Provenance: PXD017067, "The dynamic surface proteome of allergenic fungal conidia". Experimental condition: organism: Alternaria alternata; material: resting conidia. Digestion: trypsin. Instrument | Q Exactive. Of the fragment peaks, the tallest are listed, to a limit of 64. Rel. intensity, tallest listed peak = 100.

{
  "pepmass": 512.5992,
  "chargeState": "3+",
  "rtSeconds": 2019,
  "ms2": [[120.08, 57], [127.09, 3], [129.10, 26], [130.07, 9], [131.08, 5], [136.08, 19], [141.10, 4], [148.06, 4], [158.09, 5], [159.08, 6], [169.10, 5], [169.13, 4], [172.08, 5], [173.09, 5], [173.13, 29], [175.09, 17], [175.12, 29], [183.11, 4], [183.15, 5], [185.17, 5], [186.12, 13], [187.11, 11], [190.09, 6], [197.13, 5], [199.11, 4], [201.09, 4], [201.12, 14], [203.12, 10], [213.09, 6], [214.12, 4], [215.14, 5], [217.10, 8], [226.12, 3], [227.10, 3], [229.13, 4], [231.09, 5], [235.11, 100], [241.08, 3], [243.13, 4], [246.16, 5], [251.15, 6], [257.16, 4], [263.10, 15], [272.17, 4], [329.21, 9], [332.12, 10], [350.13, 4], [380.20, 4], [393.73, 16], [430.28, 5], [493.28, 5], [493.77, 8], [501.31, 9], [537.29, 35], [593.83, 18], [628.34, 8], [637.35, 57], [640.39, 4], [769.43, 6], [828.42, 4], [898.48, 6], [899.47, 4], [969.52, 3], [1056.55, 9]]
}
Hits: {"DFSLSAEERAAIAR": "99%"}
PTMs: none
Calculated monoisotopic mass: 1534.7740 Da
Precursor mass error: +1.2 ppm
Explained intensity: 68%
Peptide ends: one end was not made by the enzyme
Peak labels:
y_1: 175.12
y_2: 246.16
y_4: 430.28
y_5: 501.31
y_6 2+: 329.21
y_7 2+: 393.73
y_9 2+: 493.77
y_10 2+: 537.29
y_11 2+: 593.83
y_12 2+: 637.35
b_2: 263.10
b_3: 350.13
y_1-NH3: 158.09
y_2-NH3: 229.13
y_6-NH3: 640.39
y_7-NH3: 769.43
y_8-NH3: 898.48
y_9-NH3: 969.52
y_10-NH3: 1056.55
y_12-H2O 2+: 628.34
b_3-H2O: 332.12
a_2: 235.11
int. SA-CO: 131.08
int. SA: 159.08
int. AE-CO: 173.09
int. SL-CO: 173.13
int. SL-H2O: 183.11
int. AE: 201.09
int. SL: 201.12
imm. F: 120.08